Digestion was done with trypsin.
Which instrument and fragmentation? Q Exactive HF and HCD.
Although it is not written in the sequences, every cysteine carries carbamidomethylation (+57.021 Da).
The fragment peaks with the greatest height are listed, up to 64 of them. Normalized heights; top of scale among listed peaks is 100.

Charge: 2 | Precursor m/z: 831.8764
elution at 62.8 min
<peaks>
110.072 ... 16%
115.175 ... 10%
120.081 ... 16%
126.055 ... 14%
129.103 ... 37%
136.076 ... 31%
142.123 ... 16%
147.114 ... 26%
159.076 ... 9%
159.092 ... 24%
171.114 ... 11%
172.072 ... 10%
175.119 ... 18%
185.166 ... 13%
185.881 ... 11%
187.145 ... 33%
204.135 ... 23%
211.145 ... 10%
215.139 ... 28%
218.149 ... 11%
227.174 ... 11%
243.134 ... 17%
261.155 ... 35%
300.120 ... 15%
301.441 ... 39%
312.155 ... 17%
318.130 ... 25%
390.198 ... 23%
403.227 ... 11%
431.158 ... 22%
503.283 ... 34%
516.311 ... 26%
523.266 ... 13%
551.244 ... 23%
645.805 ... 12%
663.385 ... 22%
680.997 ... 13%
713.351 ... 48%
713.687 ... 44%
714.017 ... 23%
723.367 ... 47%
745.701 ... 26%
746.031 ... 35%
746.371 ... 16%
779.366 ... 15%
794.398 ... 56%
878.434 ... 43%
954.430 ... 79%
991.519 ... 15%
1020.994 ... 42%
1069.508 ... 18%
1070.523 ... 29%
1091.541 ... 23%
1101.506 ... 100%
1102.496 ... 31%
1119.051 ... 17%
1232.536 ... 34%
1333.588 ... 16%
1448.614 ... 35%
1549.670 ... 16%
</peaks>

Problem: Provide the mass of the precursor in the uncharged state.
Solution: In daltons, 1661.738, from (m/z − 1.00728) × 2.

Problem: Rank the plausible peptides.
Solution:
#1 ITDTMFCAGYLEGGK [very high]

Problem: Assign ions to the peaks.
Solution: y1 (147.114), y2 (204.135), y3 (261.155), y4 (390.198), y5 (503.283), y7 (723.367), y8 (794.398), y9 (954.430), y10 (1101.506), y10²⁺ (551.244), y11 (1232.536), y12 (1333.588), y13 (1448.614), y14 (1549.670), b2 (215.139), y1-H2O (129.103), b3-H2O (312.155), a2 (187.145), internal-LE (243.134), internal-TDT-H2O (300.120), internal-TDT (318.130), imm F (120.081), imm Y (136.076)

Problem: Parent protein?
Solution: Serine protease 59, tandem duplicate 2 isoform X1 (prss59.2, A0AC58HF42), residues 189 to 203; number of other genes with the same peptide: 1.